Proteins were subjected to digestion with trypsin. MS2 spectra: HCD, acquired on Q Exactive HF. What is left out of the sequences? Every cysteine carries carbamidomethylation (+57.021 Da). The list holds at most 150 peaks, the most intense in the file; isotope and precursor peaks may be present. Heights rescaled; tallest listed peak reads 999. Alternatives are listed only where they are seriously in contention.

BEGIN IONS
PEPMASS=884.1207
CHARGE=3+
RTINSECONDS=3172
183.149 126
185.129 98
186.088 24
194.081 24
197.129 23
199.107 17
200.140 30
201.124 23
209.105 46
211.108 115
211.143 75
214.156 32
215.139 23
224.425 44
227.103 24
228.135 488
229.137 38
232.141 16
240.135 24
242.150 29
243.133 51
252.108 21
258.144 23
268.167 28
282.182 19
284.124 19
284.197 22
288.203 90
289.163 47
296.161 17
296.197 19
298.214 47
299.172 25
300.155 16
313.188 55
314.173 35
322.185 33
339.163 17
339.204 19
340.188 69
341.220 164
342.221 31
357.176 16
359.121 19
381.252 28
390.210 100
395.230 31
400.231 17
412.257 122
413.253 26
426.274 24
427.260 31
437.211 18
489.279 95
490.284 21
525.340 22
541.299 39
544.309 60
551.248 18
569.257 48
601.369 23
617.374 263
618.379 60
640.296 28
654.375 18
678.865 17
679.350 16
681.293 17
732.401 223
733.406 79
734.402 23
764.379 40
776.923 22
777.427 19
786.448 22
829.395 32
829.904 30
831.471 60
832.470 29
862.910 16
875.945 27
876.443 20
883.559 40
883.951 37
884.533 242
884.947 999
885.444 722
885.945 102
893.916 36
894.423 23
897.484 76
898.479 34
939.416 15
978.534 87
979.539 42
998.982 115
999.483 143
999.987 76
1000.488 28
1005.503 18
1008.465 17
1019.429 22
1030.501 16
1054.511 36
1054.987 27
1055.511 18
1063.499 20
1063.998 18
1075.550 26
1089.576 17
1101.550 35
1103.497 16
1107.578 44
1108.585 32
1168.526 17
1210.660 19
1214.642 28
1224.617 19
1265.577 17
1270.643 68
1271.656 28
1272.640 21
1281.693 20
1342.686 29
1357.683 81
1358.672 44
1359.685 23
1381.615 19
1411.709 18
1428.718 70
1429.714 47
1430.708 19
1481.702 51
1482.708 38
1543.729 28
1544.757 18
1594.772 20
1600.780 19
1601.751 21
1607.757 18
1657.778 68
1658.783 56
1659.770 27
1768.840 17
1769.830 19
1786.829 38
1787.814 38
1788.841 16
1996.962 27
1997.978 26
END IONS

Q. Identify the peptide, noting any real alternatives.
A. VQIAIEPIEGGDASYEFVN(+0.98)KVTGGR (prob. 99%)

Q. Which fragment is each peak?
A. 232.141 [y2]; 289.163 [y3]; 390.210 [y4]; 489.279 [y5]; 617.374 [y6]; 732.401 [y7]; 831.471 [y8]; 978.534 [y9]; 1107.578 [y10]; 1270.643 [y11]; 1357.683 [y12]; 1428.718 [y13]; 1543.729 [y14]; 1657.778 [y16]; 829.395 [y16^2]; 1786.829 [y17]; 893.916 [y17^2]; 1996.962 [y19]; 998.982 [y19^2]; 1063.499 [y20^2]; 228.135 [b2]; 341.220 [b3]; 412.257 [b4]; 525.340 [b5]; 654.375 [b6]; 1054.511 [y20-H2O^2]; 1054.987 [y20-NH3^2]; 211.108 [b2-NH3]; 395.230 [b4-NH3]; 200.140 [a2]; 183.149 [int PI-CO]; 185.129 [int IA]; 199.107 [int EP-CO]; 201.124 [int VT]; 211.143 [int PI]; 214.156 [int QI-CO]; 215.139 [int IE-CO]; 227.103 [int EP]; 240.135 [int VTG-H2O]; 242.150 [int QI]; 243.133 [int IE]; 258.144 [int VTG]; 296.161 [int AIE-H2O]; 298.214 [int IAI]; 300.155 [int IEG]; 313.188 [int QIA]; 314.173 [int AIE]; 340.188 [int IEP]; 357.176 [int IEGG]; 359.121 [int EGGD]; 426.274 [int QIAI]; 569.257 [int PIEGGD]; 229.137 [b2+i]; 342.221 [b3+i]; 490.284 [y5+i]; 618.379 [y6+i]; 733.406 [y7+i]; 734.402 [y7+2i]; 829.904 [y16^2+i]; 832.470 [y8+i]; 894.423 [y17^2+i]; 979.539 [y9+i]; 999.483 [y19^2+i]; 999.987 [y19^2+2i]; 1000.488 [y19^2+3i]; 1063.998 [y20^2+i]; 1108.585 [y10+i]; 1271.656 [y11+i]; 1429.714 [y13+i]; 1430.708 [y13+2i]; 1658.783 [y16+i]; 1997.978 [y19+i]

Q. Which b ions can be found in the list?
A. b2, b3, b4, b5 and b6.

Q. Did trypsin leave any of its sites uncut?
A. Missed cleavage count: 1; located after K20.

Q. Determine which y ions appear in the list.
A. y2, y3, y4, y5, y6, y7, y8, y9, y10, y11, y12, y13, y14, y16, y17, y19 and y20.

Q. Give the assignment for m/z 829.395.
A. m/z 829.395 is labelled y16^2, which refers to the last 16 residues (GGDASYEFVNKVTGGR), charge 2+.